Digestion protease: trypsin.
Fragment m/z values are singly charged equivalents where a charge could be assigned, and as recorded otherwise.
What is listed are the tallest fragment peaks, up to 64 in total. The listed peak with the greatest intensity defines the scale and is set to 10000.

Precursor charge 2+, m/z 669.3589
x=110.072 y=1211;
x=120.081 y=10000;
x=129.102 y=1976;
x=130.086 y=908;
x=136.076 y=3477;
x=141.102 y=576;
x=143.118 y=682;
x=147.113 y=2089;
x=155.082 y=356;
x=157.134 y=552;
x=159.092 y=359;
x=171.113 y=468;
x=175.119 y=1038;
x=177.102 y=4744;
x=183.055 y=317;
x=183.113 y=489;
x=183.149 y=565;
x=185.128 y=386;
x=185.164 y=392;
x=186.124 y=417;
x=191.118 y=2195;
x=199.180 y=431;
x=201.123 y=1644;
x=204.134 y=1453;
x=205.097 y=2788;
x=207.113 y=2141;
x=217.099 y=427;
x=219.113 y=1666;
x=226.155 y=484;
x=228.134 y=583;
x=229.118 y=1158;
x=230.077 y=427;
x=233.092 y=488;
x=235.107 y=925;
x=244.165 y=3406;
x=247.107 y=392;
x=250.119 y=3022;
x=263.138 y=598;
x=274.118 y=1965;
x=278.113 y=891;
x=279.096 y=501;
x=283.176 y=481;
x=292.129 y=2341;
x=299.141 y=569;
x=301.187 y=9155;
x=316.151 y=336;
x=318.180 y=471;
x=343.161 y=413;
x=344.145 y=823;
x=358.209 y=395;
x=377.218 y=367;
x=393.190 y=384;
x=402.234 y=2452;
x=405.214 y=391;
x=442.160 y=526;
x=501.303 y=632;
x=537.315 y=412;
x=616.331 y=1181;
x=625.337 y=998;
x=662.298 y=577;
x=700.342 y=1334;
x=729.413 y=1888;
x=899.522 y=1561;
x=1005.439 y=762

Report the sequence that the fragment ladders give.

Neutral mass 1336.703 Da (precursor m/z 669.3589, 2+).

The y ladder begins at 19.018 (water plus a proton) and is read from the C-terminus:
y1 147.113: +128.095 = K
y2 204.134: +57.021 = G
y3 301.187: +97.053 = P
y4 402.234: +101.047 = T
y5 501.303: +99.069 = V
y6 616.331: +115.028 = D
y7 729.413: +113.082 = L/I
y9 899.522: +170.109 = possibly A + V, or G + L/I
Intact peptide (MH+) less the final y ion: 438.19 = an unresolved gap

With a proton (1.007) as the starting point, the b ladder from the N-terminus reads:
b2 205.097: +204.090 = possibly F + G
b3 292.129: +87.032 = S

Given the precursor mass, the b ion at 292.129 and the y ion at 899.522 break bonds that are 147.07 apart: F

Partial sequence: {204.090}SF{170.109}LDVTPGK. Any L could be I.

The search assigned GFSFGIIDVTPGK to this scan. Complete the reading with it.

The gap of 204.090 is GF, calculated 204.090.
The gap of 170.109 is GI, calculated 170.106.
The peptide's calculated mass is 1336.703 Da.

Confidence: secure
Ions assigned: 120.081 immonium F, 129.102 y1-18, 130.086 y1-17, 143.118 int(GI-28), 147.113 y1, 155.082 int(PG), 171.113 int(GI), 177.102 a2, 183.113 int(VT-18), 186.124 y2-18, 201.123 int(VT), 204.134 y2, 205.097 b2, 207.113 int(FS-28), 229.118 int(ID), 235.107 int(FS), 274.118 b3-18, 283.176 y3-18, 292.129 b3, 301.187 y3, 316.151 int(DVT), 318.180 int(FGI), 402.234 y4, 405.214 int(SFGI), 501.303 y5, 616.331 y6, 729.413 y7, 899.522 y9